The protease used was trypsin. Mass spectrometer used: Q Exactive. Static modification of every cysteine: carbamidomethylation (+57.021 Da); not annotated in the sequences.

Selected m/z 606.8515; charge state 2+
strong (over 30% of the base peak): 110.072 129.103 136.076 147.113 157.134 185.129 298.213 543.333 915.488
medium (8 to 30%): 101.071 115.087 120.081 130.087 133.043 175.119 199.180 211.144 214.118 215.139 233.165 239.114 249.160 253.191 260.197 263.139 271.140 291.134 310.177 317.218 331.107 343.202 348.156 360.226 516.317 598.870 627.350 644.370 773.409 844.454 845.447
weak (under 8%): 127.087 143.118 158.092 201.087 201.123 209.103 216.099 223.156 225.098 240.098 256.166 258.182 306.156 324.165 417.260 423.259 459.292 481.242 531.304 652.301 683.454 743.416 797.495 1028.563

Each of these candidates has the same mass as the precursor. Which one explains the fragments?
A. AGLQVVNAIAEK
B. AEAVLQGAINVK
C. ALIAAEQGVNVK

Answer C: ALIAAEQGVNVK. Matched b and y ions by option: 2 for A, 3 for B and 11 for C.

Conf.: very high, 99%
Ion assignments: 185.129 -> b2+, 157.134 -> a2+, 129.103 -> y1-H2O+, 147.113 -> y1+, 298.213 -> b3+, 915.488 -> y9+, 130.087 -> y1-NH3+, 844.454 -> y8+, 360.226 -> y3+, 516.317 -> y5+, 773.409 -> y7+, 271.140 -> internal-GVN, 644.370 -> y6+, 627.350 -> y6-NH3+, 214.118 -> internal-VN, 101.071 -> imm Q, 343.202 -> y3-NH3+, 201.087 -> internal-AE, 256.166 -> internal-IAA, 459.292 -> y4+, 1028.563 -> y10+